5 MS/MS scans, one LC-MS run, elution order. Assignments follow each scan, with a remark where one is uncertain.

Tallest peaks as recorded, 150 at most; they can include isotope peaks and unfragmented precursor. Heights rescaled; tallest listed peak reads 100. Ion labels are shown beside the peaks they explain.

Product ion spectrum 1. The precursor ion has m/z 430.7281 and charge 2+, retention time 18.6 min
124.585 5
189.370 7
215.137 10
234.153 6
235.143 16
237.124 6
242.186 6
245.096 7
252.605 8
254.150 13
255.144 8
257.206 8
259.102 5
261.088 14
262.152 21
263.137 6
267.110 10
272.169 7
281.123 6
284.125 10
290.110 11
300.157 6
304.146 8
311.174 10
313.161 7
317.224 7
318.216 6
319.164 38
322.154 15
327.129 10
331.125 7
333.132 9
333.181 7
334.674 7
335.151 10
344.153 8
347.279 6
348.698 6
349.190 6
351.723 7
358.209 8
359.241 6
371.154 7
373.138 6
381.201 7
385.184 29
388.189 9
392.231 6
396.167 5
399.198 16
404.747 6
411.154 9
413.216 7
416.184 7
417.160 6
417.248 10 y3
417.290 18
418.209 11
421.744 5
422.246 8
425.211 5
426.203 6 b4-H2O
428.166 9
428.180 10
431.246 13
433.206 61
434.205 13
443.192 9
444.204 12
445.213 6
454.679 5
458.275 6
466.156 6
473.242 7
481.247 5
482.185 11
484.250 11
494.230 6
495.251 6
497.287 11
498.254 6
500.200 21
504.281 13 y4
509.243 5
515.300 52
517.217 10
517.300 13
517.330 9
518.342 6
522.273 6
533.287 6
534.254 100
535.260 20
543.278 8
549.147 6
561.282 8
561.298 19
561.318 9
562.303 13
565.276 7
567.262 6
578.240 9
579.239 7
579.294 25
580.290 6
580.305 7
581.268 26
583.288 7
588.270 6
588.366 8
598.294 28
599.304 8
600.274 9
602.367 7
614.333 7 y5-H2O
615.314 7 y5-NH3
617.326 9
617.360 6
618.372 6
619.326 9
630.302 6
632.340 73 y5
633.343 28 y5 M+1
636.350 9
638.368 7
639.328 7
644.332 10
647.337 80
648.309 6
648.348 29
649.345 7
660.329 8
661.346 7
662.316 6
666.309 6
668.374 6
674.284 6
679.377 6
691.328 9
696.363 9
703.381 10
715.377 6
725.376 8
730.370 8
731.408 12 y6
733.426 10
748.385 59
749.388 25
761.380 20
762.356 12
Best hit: EVQSELR [very low, 35%]; alternatively other [medium, 65%]

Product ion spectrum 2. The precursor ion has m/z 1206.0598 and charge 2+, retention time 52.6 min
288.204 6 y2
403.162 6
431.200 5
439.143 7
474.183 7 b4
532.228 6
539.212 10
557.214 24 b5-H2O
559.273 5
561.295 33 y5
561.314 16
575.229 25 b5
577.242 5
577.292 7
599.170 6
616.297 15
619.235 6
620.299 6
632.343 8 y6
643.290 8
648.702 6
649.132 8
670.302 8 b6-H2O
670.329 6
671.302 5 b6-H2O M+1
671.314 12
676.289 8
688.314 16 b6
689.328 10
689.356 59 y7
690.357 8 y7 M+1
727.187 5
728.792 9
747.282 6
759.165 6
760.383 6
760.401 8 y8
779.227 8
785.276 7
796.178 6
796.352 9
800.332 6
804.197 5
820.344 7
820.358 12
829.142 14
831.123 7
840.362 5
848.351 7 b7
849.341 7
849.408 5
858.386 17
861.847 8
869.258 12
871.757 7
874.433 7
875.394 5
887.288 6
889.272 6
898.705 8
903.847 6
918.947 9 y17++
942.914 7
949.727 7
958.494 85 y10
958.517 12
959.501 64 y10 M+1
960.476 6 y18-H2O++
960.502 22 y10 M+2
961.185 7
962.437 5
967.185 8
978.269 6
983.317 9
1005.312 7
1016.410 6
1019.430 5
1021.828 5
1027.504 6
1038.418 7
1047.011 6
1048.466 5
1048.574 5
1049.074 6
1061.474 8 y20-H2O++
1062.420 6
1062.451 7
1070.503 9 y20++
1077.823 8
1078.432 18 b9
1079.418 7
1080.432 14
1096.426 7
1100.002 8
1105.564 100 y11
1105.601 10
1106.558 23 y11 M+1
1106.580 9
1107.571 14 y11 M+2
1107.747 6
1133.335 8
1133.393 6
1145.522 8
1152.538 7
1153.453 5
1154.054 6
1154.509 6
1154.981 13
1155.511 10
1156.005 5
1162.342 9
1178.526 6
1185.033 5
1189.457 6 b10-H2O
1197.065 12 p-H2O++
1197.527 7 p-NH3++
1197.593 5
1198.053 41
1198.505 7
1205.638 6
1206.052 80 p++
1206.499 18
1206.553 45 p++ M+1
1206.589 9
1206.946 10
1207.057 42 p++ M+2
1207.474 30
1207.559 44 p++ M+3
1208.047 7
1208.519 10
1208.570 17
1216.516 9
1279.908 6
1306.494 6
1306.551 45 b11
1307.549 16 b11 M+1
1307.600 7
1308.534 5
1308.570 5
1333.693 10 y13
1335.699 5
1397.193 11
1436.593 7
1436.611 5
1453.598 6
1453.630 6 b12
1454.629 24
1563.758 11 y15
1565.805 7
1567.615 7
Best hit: (+57.02)-VDSDTLC(+57.02)TEEVFPTAGAGTDLR [medium, 70%]; alternatively other [very low, 30%]

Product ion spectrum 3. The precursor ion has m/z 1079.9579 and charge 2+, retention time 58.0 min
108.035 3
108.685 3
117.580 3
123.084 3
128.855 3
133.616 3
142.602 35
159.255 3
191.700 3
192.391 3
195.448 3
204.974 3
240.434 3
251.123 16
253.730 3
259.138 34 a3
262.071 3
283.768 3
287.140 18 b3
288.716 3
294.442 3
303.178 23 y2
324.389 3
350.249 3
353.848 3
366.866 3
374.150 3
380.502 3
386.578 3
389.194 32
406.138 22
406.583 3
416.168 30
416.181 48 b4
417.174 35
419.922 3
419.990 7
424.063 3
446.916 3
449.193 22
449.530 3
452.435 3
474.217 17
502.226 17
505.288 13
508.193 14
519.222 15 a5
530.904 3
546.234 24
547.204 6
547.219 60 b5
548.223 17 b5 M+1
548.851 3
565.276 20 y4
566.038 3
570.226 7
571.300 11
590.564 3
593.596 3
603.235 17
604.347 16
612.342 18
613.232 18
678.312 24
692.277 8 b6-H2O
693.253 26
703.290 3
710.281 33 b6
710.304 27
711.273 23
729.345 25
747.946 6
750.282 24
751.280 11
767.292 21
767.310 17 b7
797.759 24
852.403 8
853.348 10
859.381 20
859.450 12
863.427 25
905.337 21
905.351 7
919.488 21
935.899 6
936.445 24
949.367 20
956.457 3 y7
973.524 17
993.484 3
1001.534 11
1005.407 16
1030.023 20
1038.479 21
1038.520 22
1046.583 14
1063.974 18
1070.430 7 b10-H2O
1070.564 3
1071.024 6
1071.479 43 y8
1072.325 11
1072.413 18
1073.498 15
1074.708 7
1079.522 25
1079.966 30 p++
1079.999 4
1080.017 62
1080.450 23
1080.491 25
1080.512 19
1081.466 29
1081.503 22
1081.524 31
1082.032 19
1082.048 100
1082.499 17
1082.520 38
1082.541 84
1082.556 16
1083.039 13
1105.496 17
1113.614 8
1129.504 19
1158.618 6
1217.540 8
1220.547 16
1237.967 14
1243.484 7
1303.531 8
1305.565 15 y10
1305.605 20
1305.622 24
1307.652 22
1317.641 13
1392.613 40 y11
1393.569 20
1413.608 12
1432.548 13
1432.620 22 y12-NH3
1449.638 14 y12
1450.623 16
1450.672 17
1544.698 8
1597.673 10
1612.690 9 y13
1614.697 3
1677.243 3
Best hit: (+57.02)-SAAEMYGSSFDLDYDFQR [medium, 75%]; alternatively other [very low, 25%]

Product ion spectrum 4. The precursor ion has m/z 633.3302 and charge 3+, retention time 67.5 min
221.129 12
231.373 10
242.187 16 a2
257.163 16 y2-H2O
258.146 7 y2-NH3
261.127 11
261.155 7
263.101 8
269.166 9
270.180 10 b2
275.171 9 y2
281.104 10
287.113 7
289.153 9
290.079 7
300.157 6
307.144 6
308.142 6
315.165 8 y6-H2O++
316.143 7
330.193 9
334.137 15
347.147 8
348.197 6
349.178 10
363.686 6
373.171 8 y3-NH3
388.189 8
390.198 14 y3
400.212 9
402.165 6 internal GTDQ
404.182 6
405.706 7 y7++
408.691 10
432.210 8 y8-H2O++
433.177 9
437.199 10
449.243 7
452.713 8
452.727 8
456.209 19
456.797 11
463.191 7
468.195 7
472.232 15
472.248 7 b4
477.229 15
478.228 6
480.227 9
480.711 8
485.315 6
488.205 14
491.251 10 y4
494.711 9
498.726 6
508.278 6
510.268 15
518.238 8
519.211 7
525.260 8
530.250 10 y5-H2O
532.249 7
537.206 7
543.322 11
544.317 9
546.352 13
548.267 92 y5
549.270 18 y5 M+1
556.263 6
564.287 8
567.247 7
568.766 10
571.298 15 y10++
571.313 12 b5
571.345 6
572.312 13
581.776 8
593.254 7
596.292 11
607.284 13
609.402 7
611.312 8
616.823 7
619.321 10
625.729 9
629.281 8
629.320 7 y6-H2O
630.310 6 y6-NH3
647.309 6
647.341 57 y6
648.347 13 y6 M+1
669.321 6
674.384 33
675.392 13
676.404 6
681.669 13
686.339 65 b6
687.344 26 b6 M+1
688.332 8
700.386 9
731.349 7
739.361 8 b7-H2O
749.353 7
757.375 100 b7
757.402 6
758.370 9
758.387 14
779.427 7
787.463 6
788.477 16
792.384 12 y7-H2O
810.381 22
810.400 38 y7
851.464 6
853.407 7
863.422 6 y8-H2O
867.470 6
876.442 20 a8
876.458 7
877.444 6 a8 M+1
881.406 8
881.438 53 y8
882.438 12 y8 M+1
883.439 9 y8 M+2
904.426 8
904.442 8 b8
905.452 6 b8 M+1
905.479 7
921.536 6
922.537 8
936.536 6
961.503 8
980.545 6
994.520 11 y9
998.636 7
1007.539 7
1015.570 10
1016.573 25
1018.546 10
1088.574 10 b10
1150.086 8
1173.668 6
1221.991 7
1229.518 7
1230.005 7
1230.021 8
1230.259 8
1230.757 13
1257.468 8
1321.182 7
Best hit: (+57.02)-VLSDVDAFIAYVGTDQK [very low, 35%]; alternatively other [medium, 65%]

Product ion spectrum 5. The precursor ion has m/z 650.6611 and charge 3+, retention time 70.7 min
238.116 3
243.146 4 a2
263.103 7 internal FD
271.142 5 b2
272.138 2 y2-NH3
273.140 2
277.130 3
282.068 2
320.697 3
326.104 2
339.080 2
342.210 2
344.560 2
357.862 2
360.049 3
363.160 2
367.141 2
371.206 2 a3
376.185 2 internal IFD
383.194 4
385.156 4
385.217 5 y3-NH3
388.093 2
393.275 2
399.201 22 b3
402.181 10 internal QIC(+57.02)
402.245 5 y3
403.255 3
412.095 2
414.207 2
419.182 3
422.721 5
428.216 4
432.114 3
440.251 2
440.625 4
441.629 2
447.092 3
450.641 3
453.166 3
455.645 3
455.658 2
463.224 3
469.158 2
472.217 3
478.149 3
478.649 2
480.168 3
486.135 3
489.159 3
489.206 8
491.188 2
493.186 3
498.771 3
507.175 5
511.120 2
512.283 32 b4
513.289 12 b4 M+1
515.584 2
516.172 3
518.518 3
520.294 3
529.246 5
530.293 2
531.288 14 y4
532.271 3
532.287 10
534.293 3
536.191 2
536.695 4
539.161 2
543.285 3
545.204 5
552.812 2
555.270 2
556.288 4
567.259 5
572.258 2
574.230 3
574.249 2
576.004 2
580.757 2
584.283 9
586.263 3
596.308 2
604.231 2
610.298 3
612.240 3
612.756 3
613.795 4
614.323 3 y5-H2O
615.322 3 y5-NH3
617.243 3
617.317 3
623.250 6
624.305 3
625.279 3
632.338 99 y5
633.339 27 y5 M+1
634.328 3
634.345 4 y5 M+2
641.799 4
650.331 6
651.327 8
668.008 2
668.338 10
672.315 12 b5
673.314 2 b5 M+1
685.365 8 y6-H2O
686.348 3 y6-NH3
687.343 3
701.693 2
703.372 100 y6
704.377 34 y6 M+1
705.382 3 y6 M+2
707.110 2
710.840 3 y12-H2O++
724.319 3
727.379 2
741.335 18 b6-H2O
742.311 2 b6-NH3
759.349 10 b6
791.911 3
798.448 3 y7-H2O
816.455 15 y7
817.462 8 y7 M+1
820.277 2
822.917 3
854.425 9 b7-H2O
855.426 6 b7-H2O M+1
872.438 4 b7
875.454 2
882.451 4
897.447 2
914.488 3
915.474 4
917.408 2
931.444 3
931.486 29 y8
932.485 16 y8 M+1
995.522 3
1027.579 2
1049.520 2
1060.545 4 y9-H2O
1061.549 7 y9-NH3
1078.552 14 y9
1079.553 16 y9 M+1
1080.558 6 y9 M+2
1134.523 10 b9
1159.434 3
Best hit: (+57.02)-NVQIC(+57.02)SIFDIATELNR [medium, 75%]; alternatively other [very low, 25%]

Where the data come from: Sample species: Homo sapiens. FreeStyle 293-F lysates; anti-FLAG (or streptavidin) enrichment on AssayMap Bravo; reduction, alkylation, trypsin/Lys-C digest; nanoElute C18 80 min gradient on timsTOF Pro, DDA-PASEF and DIA-PASEF; Mascot search and Skyline quantification. Sample details: strain: FreeStyle 293-F; material: cells; treatment: vehicle (DMSO); time: 10 min. Cleavage enzyme: trypsin.